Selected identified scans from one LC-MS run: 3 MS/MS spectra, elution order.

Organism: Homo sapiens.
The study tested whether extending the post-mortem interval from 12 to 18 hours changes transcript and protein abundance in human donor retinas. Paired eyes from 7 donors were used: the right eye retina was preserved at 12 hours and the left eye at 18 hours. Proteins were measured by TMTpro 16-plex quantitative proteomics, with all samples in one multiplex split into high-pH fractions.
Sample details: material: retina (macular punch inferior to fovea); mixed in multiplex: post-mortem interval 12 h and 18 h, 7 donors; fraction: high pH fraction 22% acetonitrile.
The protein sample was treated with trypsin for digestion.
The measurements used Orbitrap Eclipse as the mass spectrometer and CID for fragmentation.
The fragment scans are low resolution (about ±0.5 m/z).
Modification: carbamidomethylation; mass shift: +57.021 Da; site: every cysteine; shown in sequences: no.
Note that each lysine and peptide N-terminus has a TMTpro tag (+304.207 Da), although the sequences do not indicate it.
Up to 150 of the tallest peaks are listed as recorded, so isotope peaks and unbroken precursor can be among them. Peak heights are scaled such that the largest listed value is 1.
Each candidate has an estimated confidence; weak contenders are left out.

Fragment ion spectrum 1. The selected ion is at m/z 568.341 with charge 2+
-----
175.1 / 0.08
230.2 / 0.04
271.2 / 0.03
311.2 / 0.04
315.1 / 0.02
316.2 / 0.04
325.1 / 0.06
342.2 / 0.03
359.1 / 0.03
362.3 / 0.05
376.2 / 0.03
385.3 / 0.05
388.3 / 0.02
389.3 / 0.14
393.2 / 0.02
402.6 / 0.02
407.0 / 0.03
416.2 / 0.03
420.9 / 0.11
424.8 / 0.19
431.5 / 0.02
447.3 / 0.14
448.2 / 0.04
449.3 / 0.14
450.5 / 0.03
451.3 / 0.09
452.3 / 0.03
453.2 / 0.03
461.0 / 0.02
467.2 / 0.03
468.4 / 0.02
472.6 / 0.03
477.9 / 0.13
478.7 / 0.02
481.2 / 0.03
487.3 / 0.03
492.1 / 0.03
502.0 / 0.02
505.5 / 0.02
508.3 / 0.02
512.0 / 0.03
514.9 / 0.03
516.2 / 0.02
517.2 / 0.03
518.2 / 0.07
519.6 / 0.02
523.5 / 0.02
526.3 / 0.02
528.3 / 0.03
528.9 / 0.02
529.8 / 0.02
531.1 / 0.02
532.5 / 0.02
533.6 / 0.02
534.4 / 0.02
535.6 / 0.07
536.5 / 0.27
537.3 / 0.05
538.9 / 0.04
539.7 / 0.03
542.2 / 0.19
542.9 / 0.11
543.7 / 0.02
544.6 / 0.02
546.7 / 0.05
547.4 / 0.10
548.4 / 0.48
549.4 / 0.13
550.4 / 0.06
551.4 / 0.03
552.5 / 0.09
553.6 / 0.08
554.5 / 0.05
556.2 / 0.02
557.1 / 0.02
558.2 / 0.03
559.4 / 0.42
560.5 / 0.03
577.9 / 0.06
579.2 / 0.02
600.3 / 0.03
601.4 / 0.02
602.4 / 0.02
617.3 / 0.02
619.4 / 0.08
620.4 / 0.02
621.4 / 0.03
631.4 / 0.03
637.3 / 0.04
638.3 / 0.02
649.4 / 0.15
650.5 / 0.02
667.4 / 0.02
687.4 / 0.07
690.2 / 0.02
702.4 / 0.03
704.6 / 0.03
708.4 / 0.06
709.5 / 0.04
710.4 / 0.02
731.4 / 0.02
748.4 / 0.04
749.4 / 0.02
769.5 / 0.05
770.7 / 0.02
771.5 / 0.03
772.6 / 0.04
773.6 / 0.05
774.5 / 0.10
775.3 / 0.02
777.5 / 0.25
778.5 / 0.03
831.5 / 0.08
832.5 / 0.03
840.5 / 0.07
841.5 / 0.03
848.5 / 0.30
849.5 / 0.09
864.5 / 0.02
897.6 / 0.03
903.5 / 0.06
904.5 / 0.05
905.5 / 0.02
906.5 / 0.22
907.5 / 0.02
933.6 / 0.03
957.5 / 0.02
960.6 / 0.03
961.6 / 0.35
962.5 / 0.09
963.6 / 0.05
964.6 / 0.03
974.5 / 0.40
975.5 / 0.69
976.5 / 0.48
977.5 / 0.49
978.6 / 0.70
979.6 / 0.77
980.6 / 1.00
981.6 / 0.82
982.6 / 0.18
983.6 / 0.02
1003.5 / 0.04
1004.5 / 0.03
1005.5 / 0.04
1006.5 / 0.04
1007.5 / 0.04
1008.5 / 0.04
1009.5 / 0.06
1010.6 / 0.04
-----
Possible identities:
1) GSSIQALR, almost certain
Monoisotopic mass: 1134.6682 Da
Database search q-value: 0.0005
From protein: Spectrin alpha chain, non-erythrocytic 1 (SPTAN1, Q13813)
Residues: 943-950
Measured neutral mass: 1134.667 Da
Fragment matches: [(559.4, "parent-H2O++"), (961.6, "b7"), (848.5, "b6"), (777.5, "b5"), (649.4, "b4"), (449.3, "b2"), (774.5, "y7"), (962.5, "b7 isotope"), (849.5, "b6 isotope"), (831.5, "b6-NH3"), (175.1, "y1"), (687.4, "y6"), (362.3, "b1"), (778.5, "b5 isotope"), (487.3, "y4"), (342.2, "y3-NH3"), (271.2, "y2-NH3"), (450.5, "b2 isotope"), (631.4, "b4-H2O"), (832.5, "b6-NH3 isotope"), (650.5, "b4 isotope")]

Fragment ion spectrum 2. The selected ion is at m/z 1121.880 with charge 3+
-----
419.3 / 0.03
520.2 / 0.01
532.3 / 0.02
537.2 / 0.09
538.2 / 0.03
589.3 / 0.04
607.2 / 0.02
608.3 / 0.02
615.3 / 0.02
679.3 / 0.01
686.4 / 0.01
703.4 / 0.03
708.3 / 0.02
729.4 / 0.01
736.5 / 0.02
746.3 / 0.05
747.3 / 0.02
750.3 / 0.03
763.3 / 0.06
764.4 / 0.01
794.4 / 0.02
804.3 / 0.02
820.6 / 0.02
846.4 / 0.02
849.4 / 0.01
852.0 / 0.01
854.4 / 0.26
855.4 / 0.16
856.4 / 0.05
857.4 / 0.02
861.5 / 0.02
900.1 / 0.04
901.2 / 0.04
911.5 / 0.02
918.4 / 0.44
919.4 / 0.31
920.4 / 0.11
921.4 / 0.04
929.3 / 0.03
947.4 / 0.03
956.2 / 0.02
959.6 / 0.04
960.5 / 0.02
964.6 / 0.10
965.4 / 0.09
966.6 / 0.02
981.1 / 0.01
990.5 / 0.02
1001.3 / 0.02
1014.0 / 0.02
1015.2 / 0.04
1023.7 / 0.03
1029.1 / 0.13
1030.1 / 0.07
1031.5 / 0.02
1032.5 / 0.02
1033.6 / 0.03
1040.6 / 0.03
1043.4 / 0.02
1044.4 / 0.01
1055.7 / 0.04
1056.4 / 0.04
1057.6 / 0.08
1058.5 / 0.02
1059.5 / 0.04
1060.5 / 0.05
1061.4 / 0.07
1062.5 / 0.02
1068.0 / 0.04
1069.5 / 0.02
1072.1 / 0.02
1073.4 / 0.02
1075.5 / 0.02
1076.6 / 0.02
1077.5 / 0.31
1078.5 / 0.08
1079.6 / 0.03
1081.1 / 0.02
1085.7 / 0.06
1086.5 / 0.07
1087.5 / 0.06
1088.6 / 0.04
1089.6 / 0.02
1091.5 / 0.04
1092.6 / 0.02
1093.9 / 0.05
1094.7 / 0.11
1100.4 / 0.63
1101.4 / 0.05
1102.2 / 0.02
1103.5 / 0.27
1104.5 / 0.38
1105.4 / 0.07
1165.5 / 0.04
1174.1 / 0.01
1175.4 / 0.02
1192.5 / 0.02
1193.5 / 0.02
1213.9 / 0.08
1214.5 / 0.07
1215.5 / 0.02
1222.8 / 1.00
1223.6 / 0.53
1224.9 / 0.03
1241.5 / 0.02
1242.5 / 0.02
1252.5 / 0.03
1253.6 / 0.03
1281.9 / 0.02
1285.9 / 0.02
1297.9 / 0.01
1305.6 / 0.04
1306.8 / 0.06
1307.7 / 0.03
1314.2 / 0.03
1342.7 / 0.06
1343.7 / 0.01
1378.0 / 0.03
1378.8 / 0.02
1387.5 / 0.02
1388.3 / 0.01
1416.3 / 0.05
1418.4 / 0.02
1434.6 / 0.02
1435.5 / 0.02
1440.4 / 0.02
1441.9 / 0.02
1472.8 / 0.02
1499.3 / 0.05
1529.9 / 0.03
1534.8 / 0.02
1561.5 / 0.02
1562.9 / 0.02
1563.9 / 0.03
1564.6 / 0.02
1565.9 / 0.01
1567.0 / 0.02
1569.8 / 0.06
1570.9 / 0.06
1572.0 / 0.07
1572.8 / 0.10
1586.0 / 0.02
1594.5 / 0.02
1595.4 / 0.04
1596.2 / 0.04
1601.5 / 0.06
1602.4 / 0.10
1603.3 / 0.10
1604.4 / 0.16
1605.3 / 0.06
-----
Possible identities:
1) NLGFGGGSEENKEEGGASDPAAAQGM(+15.99)TR at M+2, almost certain
Monoisotopic mass: 3360.6138 Da
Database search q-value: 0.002
From protein: Complexin-4 (CPLX4, Q7Z7G2)
Residues: 15-42
Measured neutral mass: 3362.618 Da (M+2 peak)
Fragment matches: [(1222.8, "b19++"), (918.4, "y9"), (919.4, "y9 isotope"), (1077.5, "b16-H2O++ or b16-NH3++"), (1103.5, "y11-NH3"), (1029.1, "b14++"), (964.6, "b13++"), (1213.9, "b19-H2O++"), (1305.6, "y14"), (589.3, "b3"), (1252.5, "b10"), (750.3, "y7"), (419.3, "b1"), (1033.6, "y10"), (736.5, "b4"), (1434.6, "y15"), (532.3, "b2"), (1435.5, "y15 isotope")]

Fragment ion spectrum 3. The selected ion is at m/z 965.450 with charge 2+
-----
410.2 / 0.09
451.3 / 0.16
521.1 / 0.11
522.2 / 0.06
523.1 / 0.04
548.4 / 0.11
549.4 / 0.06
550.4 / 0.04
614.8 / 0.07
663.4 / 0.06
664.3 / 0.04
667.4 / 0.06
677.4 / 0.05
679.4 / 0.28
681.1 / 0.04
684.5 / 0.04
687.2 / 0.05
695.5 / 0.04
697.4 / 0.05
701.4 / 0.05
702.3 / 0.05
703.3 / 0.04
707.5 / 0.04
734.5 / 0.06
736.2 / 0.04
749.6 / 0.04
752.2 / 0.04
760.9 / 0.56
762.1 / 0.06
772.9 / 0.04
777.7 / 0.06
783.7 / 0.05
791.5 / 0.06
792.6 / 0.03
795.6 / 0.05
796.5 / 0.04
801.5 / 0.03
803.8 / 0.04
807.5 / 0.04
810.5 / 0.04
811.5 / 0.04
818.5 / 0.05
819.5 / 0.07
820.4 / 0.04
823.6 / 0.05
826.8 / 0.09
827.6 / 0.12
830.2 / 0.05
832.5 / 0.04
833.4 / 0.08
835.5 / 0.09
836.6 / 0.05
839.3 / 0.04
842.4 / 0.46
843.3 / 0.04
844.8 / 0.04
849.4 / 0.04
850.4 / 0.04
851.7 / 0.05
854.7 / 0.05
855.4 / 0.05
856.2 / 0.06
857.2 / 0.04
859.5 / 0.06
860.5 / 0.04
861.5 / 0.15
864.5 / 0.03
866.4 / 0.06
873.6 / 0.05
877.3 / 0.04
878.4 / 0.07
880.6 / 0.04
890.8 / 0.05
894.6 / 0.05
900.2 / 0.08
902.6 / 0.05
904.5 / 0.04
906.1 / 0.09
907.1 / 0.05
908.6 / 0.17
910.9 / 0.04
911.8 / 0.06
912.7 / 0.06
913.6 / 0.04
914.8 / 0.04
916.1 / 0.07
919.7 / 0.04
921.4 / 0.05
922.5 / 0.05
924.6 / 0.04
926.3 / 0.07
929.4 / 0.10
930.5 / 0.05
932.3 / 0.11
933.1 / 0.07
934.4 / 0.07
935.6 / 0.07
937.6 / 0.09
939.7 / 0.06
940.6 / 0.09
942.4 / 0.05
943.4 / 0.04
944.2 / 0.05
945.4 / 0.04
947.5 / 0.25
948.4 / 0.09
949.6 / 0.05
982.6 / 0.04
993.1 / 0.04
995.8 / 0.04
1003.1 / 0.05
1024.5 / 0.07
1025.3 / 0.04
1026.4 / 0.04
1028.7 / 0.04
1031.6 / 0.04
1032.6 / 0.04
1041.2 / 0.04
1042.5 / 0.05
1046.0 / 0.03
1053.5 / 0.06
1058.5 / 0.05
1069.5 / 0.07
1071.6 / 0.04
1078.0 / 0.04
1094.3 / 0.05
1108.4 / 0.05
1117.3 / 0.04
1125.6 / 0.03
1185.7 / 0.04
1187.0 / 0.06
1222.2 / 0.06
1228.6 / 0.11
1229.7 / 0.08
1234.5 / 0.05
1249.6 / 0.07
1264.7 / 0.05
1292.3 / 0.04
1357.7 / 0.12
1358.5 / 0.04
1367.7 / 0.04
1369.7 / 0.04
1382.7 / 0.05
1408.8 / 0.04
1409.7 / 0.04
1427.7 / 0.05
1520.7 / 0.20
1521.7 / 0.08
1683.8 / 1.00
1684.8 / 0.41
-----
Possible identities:
1) DLGDGVYGFEYYPM, almost certain
Monoisotopic mass: 1928.8827 Da
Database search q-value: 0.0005
From protein: Filamin-A (FLNA, P21333)
Residues: 532-545
Measured neutral mass: 1928.885 Da
Fragment matches: [(1683.8, "b12"), (1684.8, "b12 isotope"), (1520.7, "b11"), (861.5, "b6"), (1357.7, "b10"), (1228.6, "b9"), (410.2, "y3"), (1521.7, "b11 isotope"), (1229.7, "b9 isotope"), (1069.5, "y8"), (1024.5, "b7"), (702.3, "y5"), (677.4, "a4"), (1358.5, "b10 isotope"), (849.4, "y6")]